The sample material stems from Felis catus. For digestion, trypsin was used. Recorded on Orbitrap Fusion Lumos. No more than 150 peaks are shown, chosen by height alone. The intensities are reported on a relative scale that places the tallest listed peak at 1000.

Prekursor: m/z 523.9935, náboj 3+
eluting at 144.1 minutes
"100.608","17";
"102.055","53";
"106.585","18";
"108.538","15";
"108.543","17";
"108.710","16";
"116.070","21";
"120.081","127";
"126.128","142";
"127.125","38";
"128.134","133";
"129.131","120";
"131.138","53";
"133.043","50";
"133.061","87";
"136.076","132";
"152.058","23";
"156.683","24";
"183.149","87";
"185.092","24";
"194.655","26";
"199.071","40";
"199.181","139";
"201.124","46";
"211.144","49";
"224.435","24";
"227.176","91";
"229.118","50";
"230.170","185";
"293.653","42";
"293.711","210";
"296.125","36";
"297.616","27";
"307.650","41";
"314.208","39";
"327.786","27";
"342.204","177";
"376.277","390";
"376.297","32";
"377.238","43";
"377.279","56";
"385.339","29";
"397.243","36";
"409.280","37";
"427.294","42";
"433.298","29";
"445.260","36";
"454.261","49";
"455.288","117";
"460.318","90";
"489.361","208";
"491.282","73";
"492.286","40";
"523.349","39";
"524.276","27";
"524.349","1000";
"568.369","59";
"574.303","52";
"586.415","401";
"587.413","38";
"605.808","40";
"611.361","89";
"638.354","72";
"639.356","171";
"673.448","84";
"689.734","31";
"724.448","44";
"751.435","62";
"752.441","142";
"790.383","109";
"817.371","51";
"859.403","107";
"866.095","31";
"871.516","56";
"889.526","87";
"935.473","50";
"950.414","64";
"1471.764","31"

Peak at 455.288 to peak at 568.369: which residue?
Taking the difference yields 113.081, in agreement with leucine or isoleucine (L/I), residue mass 113.084.

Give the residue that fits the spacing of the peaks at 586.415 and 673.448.
Here the gap is 87.033, a match for serine (S) with its residue mass of 87.032.

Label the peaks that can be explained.
y1 376.277, y2 489.361, y3 586.415, y3^2+ 293.711, y4 673.448, y6 889.526, y6^2+ 445.260, b2 227.176, b4 455.288, b5 568.369, y6-H2O 871.516, a2 199.181, a4 427.294, internal-LIS 314.208, internal-ILD 342.204, Imm-E 102.055, whole tag 230.170, reporter 126.128, reporter 127.125, reporter 128.134, reporter 129.131, reporter 131.138, y1 13C 377.279, y3 13C 587.413

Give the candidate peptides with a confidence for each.
* IILDLISESPIK(+229.16), very strong

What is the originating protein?
Heterogeneous nuclear ribonucleoprotein K (HNRNPK, A0ABI7WK84), residues 208 to 219.

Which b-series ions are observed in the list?
b2, b4 and b5.